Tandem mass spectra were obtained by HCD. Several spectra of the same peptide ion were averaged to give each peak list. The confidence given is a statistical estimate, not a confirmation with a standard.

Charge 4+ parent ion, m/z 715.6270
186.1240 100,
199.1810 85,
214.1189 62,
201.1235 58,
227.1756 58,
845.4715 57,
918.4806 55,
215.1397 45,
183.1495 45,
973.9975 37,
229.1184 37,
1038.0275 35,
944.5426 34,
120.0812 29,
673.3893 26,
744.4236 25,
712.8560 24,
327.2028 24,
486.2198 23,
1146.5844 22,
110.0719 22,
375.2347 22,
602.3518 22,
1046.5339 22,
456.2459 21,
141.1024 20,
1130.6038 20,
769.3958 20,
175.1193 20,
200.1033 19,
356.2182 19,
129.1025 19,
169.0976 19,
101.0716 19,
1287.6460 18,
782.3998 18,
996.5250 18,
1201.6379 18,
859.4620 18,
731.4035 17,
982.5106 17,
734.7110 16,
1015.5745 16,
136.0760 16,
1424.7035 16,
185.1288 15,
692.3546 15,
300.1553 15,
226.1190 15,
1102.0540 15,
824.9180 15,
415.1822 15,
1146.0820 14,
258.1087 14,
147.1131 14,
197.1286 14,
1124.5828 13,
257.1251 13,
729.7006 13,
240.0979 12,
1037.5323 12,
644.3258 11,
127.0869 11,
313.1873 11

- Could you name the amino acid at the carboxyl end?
  The residue is arginine (R).

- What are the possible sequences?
  NVLELAQQQGLQIHYQHQLQDLSR
Probability: 99%

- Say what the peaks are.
  101.0716 imm(Q), 110.0719 imm(H), 136.0760 imm(Y), 175.1193 y1, 185.1288 internal-LA, 186.1240 a2, 200.1033 internal-AQ, 201.1235 internal-LS, 214.1189 b2, 229.1184 internal-DL, 257.1251 internal-QQ, 313.1873 internal-LAQ, 327.2028 b3, 356.2182 internal-LEL, 375.2347 y3, 456.2459 b4, 644.3258 y10^2+, 712.8560 y11^2+, 731.4035 y6, 769.3958 y12^2+, 824.9180 y13-NH3^2+, 859.4620 y7, 918.4806 y15^2+, 973.9975 y16-NH3^2+, 982.5106 y16^2+, 996.5250 y8, 1037.5323 y17-H2O^2+, 1038.0275 y17-NH3^2+, 1046.5339 y17^2+, 1102.0540 y18-NH3^2+, 1124.5828 y9, 1146.0820 y19^2+, 1146.5844 y19^2+ M+1, 1287.6460 y10, 1424.7035 y11

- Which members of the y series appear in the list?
  y1, y3, y6, y7, y8, y9, y10, y11, y12, y15, y16, y17 and y19.